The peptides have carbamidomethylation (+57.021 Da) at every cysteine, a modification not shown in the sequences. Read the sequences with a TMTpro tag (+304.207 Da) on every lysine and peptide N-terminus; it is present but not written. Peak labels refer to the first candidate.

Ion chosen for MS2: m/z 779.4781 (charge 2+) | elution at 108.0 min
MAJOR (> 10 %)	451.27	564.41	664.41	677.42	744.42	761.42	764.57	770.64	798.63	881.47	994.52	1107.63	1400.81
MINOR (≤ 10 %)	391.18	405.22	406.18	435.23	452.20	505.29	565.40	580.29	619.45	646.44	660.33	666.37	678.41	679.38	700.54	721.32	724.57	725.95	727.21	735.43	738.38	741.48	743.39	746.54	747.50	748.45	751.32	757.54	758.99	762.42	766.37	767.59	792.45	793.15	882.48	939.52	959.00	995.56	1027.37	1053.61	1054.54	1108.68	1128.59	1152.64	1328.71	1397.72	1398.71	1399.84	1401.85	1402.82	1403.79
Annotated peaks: 881.47 is b5 | 451.27 is y1 | 770.64 is prec-H2O++ | 677.42 is y3 | 1107.63 is b7 | 994.52 is b6 | 564.41 is y2 | 678.41 is y3 iso1 | 1053.61 is y6 | 619.45 is b3 | 1108.68 is b7 iso1 | 565.40 is y2 iso1 | 939.52 is y5 | 882.48 is b5 iso1 | 1152.64 is y7 | 792.45 is y4 | 505.29 is b2 | 766.37 is b4 | 995.56 is b6 iso1 | 452.20 is y1 iso1 | 1054.54 is y6 iso1
Peptide: TVNFDIIK
Match confidence: very high, 99%
Modified residues: only the fixed ones
Theoretical neutral mass: 1556.9423 Da
Intensity explained: 32%
Bonds covered: 7 of 7
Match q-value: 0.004
Neutral mass: 1556.942 Da
Order taken from the database: none

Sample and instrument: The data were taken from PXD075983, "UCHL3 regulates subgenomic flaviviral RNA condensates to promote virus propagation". Species sampled: Homo sapiens. Sample details: strain: HEK293; material: streptavidin pulldown of cell lysate; extract: biotinylated proteins (BASU proximity labelling, streptavidin enrichment); mixed conditions: ZIKV sfRNA-BoxB or control RNA motif, Zika virus or mock infection. Proteins were cut into peptides with trypsin. How were the spectra acquired? On Q Exactive HF, using CID. Fragment tolerance: 0.5 m/z.